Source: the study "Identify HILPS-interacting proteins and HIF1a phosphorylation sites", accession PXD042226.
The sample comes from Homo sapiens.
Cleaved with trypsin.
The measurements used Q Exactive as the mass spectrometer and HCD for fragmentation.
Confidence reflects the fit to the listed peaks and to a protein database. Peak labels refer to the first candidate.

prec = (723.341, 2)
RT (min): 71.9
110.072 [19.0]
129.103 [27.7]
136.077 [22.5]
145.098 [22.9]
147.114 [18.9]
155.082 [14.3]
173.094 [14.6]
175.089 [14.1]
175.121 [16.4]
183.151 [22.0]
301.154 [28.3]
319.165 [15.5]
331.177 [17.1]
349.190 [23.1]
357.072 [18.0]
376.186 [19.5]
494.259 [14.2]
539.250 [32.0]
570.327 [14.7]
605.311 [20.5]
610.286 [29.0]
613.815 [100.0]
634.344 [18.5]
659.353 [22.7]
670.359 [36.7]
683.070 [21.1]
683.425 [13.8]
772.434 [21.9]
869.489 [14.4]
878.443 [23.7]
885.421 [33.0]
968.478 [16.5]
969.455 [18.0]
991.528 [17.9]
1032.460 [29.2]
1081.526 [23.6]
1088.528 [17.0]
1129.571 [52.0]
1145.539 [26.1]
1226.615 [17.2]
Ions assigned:
y7: 885.421
y4: 539.250
y8: 1032.460
y5: 610.286
b3: 301.154
y1-H2O: 129.103
y9: 1145.539
a2: 145.098
immonium Y: 136.077
y3: 376.186
y1: 147.114
y2: 319.165
b2: 173.094
b2-H2O: 155.082
Interpretation: TAQIM(ox)FQAYGD(cam)K
Chance of being right: 90%
Modified residues: oxidation on M5 and carbamidomethylation on D11
Formula: C63H96N16O21S
Share of listed intensity explained: 35%
Bonds covered: 9 of 11
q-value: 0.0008
Source protein: Acetyl-CoA carboxylase 1 (ACACA, Q13085)
Protein positions: 1553-1564
Protein's organism: Homo sapiens
Order taken from the database: T1-A2, F6-Q7